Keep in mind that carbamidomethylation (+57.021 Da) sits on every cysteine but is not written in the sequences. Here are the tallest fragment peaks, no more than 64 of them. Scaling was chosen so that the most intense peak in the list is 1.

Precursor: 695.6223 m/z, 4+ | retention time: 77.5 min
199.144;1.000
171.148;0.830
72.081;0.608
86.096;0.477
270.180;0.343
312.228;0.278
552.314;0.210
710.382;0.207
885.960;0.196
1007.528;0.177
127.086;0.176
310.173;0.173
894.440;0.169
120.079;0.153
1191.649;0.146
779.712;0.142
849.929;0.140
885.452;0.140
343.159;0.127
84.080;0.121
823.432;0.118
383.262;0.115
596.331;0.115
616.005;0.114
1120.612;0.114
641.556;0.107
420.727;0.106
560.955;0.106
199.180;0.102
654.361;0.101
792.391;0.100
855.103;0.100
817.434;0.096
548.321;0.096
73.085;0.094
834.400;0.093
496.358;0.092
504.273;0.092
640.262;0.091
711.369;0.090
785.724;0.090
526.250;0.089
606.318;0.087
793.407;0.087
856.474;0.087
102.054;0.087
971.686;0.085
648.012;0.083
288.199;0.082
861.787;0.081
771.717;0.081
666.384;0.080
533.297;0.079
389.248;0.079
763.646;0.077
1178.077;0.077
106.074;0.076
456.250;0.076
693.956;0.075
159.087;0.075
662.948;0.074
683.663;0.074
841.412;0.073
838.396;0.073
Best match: VVILGDGNAK(+43.01)AIFNKEEDIGTYTIR (confidence 35%)
Ions assigned:
mz,ion
199.14,b2
171.15,a2
72.08,imm(V)
86.10,imm(L/I)
312.23,b3
552.31,y4
710.38,y6
885.96,y15^2 iso1
120.08,imm(F)
849.93,y14^2
885.45,y15^2
343.16,int(LGDG)
84.08,imm(K-NH3)
823.43,y22^3
383.26,int(VILG)
73.09,imm(V) iso1
785.72,y21^3
793.41,y13^2
102.05,imm(E)
288.20,y2
389.25,y3
1178.08,y21^2
841.41,y14-NH3^2

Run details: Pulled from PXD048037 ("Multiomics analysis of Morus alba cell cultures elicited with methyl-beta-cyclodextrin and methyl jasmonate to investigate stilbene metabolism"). The biological material was derived from Morus alba. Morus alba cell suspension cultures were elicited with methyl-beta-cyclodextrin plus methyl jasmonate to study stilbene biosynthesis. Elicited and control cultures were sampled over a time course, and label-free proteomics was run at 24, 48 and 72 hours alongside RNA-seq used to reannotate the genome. Sample conditions: material: suspension culture cells; extract: total protein, phenol extraction, tryptic digest. For digestion, trypsin was used. Instrument: 6550 iFunnel Q-TOF LC/MS, CID.